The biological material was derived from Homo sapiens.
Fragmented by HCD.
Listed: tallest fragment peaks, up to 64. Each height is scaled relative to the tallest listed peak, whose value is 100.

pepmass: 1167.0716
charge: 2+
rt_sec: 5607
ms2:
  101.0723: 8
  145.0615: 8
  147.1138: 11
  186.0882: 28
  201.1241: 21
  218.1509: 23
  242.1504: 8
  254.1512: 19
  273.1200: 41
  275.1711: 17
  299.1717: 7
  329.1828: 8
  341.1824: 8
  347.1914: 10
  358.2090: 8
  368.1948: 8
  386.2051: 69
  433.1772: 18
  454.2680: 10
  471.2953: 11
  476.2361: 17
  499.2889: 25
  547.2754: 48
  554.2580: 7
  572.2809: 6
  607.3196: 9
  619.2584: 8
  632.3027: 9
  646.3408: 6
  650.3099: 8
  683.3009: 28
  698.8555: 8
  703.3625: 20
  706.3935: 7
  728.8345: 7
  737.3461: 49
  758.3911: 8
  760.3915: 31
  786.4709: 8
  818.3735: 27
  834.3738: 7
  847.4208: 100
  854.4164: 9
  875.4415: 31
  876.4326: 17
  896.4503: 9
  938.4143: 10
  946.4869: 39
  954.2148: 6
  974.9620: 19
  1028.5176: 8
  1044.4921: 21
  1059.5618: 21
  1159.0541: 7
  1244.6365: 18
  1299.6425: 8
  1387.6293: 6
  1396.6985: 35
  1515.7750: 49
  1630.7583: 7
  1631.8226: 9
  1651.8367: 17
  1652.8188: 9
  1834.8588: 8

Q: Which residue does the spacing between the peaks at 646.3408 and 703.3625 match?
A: The spacing comes out at 57.0217. That corresponds to glycine (G), residue mass 57.0215.

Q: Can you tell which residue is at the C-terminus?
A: Lysine, i.e. K.

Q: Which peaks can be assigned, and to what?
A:
147.1138	y1 +K
218.1509	y2 +A
347.1914	y3 +E
476.2361	y4 +E
547.2754	y5 +A
646.3408	y6 +V
703.3625	y7 +G
760.3915	y8 +G
847.4208	y9 +S
946.4869	y10 +V
1059.5618	y11 +L
1244.6365	y13 +GQ
1515.7750	y16 +PSS
758.3911	y16++
1834.8588	y19 +GM(ox)D
201.1241	b2 +IS
386.2051	b4 +GQ
499.2889	b5 +I
818.3735	b8 +GM(ox)D
1630.7583	b17
329.1828	y3-H2O
368.1948	b4-H2O
358.2090	a4
471.2953	a5
145.0615	internal-SG
186.0882	internal-GQ
242.1504	internal-QI
273.1200	internal-SGQ
299.1717	internal-GQI
433.1772	internal-IGM(ox)D
101.0723	imm. Q

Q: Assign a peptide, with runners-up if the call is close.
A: ISGQIGM(ox)DPSSGQLVSGGVAEEAK - very strong, 99%

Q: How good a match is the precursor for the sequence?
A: Error +3.0 ppm vs. calculated m/z 1167.0681.